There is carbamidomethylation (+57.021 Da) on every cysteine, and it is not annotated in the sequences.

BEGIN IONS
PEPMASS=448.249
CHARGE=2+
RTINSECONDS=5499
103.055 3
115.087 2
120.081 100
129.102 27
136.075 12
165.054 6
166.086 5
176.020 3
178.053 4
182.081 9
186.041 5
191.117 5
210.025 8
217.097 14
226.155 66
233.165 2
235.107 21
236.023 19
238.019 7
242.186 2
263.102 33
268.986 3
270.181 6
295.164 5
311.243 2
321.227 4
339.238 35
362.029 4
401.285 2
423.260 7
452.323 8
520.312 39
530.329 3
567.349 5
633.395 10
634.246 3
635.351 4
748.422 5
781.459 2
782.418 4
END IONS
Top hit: FDIPKIY (99%)
Elemental formula: C45H66N8O11
Monoisotopic mass: 894.4851 Da
Explained intensity: 70%
Cleavages seen: 6 of 6
Taxon: Homo sapiens
Observed mass: 894.483 Da
Marked peaks: 120.081: F immonium, 226.155: PK internal, 520.312: y4, 339.238: IPK internal, 263.102: b2, 235.107: a2, 136.075: Y immonium, 633.395: y5, 182.081: y1, 452.323: IPKI internal, 423.260: y3, 295.164: y2, 748.422: y6, 242.186: KI internal

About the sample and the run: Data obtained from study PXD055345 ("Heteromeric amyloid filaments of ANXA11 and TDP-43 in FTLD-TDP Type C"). The sample was obtained from Homo sapiens. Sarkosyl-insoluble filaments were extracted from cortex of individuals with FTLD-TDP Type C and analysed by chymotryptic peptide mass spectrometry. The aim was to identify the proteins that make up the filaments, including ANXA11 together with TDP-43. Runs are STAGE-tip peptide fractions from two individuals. Sample details: material: prefrontal cortex, sarkosyl-insoluble filament extract; clinical group: FTLD-TDP type C; extract: sarkosyl-insoluble, chymotrypsin digest; fraction: 1. Enzyme: chymotrypsin. The instrument was Q Exactive Plus, and the fragmentation method was HCD.